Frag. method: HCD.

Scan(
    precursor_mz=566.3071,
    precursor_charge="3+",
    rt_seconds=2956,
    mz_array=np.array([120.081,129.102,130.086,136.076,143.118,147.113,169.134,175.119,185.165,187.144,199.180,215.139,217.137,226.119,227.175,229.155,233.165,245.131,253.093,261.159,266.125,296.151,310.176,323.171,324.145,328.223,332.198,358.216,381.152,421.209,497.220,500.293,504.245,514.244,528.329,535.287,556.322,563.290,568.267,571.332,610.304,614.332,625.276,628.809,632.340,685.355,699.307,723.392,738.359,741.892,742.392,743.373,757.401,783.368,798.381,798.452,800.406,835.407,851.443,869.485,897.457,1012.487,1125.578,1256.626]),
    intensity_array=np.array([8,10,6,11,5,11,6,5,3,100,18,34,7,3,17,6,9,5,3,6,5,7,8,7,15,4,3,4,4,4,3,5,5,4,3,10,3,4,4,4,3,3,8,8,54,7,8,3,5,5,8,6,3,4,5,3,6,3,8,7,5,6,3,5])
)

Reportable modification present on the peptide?
Negative.

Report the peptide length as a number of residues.
Its length is 14 residues.

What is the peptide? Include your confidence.
TLLLMLDHQPPQYK (99%)

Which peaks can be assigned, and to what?
129.10,y1-H2O
130.09,y1-NH3
136.08,immonium Y
147.11,y1
187.14,a2
199.18,int. LL-CO
215.14,b2
217.14,int. LM-CO
226.12,int. QP
227.18,int. LL
245.13,int. LM
253.09,int. DH
266.13,int. HQ
310.18,y2
323.17,int. QPP
328.22,b3
358.22,int. LLM
381.15,int. DHQ
421.21,y3-NH3
497.22,int. MLDH
535.29,y4
563.29,y9^2+
628.81,y10^2+
632.34,y5
685.36,y11^2+
741.89,y12^2+
742.39,y12^2+ isotope
743.37,y6-NH3
897.46,y7
1012.49,y8
1125.58,y9

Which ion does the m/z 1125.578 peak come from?
It is y9 at m/z 1125.578: the last 9 residues (LDHQPPQYK), charge 1+.

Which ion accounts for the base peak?
Assignment for m/z 187.144: a2, i.e. the first 2 residues (TL), charge 1+, minus CO.

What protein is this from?
SWI/SNF-related matrix-associated actin-dependent regulator of chromatin subfamily D member 2 (SMARCD2, Q92925), residues 299 to 312.